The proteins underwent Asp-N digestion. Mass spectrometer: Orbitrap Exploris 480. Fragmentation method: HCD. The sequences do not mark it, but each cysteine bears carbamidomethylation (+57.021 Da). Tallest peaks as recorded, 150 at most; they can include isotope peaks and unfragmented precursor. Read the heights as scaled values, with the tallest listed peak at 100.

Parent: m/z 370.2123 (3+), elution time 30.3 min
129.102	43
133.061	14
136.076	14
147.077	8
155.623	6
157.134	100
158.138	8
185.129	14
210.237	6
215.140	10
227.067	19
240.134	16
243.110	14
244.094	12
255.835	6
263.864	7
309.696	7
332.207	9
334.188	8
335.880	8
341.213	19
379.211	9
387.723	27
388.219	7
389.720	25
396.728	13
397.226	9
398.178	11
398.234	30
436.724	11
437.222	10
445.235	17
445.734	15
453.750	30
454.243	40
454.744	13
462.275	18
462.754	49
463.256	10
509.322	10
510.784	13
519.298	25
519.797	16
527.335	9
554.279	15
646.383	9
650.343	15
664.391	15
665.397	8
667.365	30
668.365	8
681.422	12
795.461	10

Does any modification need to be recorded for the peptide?
No modification to report.

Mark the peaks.
133.061: y1 +N, 398.178: y3 +HQ, 554.279: y4 +R, 667.365: y5 +I, 334.188: y5++, 795.461: y6 +K, 398.234: y6++, 462.754: y7++ +E, 519.298: y8++ +L, 185.129: b2 +AL, 243.110: y2-H2O, 244.094: y2-NH3, 650.343: y5-NH3, 389.720: y6-NH3++, 453.750: y7-H2O++, 454.243: y7-NH3++, 510.784: y8-NH3++, 157.134: a2, 527.335: int(EKIR), 158.138: a2 isotope, 454.744: y7-NH3++ isotope, 463.256: y7++ isotope, 519.797: y8++ isotope, 668.365: y5 isotope

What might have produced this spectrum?
ALEKIRHQN, confident

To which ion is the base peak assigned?
The signal at m/z 157.134 is annotated a2: the first 2 residues (AL), charge 1+, minus CO.

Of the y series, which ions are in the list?
y1, y3, y4, y5, y6, y7 and y8.

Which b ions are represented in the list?
b2.

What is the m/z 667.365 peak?
Ion y5 is the peak at m/z 667.365: the last 5 residues (IRHQN), charge 1+.